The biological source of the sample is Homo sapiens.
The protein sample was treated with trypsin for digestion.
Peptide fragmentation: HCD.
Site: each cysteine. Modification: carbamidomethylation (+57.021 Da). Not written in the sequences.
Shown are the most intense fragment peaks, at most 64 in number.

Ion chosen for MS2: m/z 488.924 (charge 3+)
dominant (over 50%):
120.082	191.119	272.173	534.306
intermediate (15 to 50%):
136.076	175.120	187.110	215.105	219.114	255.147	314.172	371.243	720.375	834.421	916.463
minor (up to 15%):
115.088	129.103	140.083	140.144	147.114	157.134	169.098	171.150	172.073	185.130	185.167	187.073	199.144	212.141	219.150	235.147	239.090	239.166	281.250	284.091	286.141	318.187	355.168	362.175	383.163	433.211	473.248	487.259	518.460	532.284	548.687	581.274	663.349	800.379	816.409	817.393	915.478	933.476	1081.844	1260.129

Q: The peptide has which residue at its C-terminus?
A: Arginine [R].

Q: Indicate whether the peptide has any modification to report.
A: The answer is no.

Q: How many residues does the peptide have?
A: It contains 13 residues.

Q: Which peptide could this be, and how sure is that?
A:
1. AFVDVVNGEYVPR [firm, 99%]

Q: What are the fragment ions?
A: y1 175.12, y2 272.17, y3 371.24, y4 534.31, y5 663.35, y6 720.38, y7 834.42, b2 219.11, b3 318.19, b4 433.21, b5 532.28, y2-NH3 255.15, y7-H2O 816.41, y7-NH3 817.39, y8-H2O 915.48, y8-NH3 916.46, a2 191.12, internal-VV-CO 171.15, internal-NG 172.07, internal-GE 187.07, internal-VD-CO 187.11, internal-VV 199.14, internal-VD 215.11, internal-VDV 314.17, internal-FVD 362.18, imm(F) 120.08, imm(Y) 136.08

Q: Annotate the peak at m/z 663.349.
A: The ion observed at m/z 663.349 is y5. It represents the last 5 residues (EYVPR), charge 1+.

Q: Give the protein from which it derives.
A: Unconventional prefoldin RPB5 interactor 1 (URI1, O94763), residues 394 to 406.